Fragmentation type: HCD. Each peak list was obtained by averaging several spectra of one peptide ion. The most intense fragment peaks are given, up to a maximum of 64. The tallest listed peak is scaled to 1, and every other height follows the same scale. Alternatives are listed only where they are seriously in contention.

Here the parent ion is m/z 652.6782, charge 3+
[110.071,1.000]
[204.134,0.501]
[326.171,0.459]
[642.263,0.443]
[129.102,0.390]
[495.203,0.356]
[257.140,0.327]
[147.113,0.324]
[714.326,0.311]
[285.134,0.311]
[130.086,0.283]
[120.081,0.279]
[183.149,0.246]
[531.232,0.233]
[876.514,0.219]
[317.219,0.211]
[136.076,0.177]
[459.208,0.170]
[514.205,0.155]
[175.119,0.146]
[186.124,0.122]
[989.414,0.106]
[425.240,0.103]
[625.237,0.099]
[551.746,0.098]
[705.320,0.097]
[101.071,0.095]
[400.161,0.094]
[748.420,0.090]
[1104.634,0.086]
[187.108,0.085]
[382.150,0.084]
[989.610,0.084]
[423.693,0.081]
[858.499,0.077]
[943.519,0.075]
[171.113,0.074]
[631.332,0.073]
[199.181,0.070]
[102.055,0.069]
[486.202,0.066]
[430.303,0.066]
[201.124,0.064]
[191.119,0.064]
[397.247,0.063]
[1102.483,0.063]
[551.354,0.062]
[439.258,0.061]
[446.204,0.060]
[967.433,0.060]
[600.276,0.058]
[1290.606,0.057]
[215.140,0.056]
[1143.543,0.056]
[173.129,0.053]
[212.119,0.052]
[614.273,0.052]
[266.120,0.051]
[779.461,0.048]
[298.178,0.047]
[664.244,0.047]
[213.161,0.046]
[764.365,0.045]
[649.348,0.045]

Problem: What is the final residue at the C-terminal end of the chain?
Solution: Lysine (K)

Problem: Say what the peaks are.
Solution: {"y1 +K": 147.113, "y2 +G": 204.134, "y3 +L": 317.219, "y4 +L": 430.303, "y10": 1104.634, "b2 +HF": 285.134, "b3 +D": 400.161, "b4 +N": 514.205, "b5 +Q": 642.263, "b8 +PID[Cation:Na]": 989.414, "b8++": 495.203, "b9 +L": 1102.483, "b9++": 551.746, "b10++ +P": 600.276, "b12++ +LD": 714.326, "y1-H2O": 129.102, "y1-NH3": 130.086, "y2-H2O": 186.124, "y2-NH3": 187.108, "b3-H2O": 382.150, "b5-NH3": 625.237, "b8-H2O++": 486.202, "b12-H2O++": 705.320, "a2": 257.140, "a5": 614.273, "LG internal": 171.113, "VL internal": 213.161, "PLD internal": 326.171, "PLDV internal": 425.240, "LPLD internal": 439.258, "imm. Q": 101.071, "imm. H": 110.071, "imm. F": 120.081}

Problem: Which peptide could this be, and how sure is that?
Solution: HFDNQPIDLPLDVLLGK + a sodium ion in place of a proton (+21.982 Da) (site open)
Chance of being right: 99%

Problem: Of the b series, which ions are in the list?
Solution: b2, b3, b4, b5, b8, b9, b10 and b12.